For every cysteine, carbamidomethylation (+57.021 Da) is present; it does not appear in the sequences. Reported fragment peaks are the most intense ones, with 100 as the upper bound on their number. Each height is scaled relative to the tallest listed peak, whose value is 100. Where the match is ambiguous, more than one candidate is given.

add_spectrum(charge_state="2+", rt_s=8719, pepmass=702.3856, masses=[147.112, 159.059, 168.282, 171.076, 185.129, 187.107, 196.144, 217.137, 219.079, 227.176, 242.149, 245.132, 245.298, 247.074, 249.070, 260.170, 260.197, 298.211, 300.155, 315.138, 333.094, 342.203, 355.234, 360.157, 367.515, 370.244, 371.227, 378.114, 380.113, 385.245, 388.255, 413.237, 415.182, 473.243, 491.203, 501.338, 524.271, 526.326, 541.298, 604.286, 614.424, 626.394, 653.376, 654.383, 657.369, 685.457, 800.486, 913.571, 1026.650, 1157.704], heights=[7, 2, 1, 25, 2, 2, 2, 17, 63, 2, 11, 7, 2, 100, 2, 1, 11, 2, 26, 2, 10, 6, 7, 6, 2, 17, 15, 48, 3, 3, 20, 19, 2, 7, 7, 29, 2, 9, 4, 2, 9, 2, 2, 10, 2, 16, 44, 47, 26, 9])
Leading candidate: DMMLLDALIQLK, firm
PTMs: none | Formula: C62H110N14O18S2 | Calculated mass: 1402.7564 Da | Error: +0.2 ppm | Bond coverage: 10 of 11 | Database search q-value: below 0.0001
Peaks accounted for: 147.112 = y(1) +K, 260.197 = y(2) +L, 388.255 = y(3) +Q, 501.338 = y(4) +I, 614.424 = y(5) +L, 685.457 = y(6) +A, 800.486 = y(7) +D, 913.571 = y(8) +L, 1026.650 = y(9) +L, 1157.704 = y(10) +M, 247.074 = b(2) +DM, 378.114 = b(3) +M, 491.203 = b(4) +L, 604.286 = b(5) +L, 370.244 = y(3)-H2O, 371.227 = y(3)-NH3, 219.079 = a(2), 185.129 = int(AL), 217.137 = int(ML-CO), 227.176 = int(LL), 242.149 = int(IQ), 245.132 = int(ML), 298.211 = int(ALI), 300.155 = int(LDA), 342.203 = int(LLD), 355.234 = int(LIQ), 413.237 = int(LLDA), 473.243 = int(MLLD)

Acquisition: The sample: organism: Bdellovibrio bacteriovorus; material: cells; extract: whole cell extract; method: Q Exactive, HCD, 120 min gradient. Protein digestion was performed with trypsin. Fragmentation was done with HCD.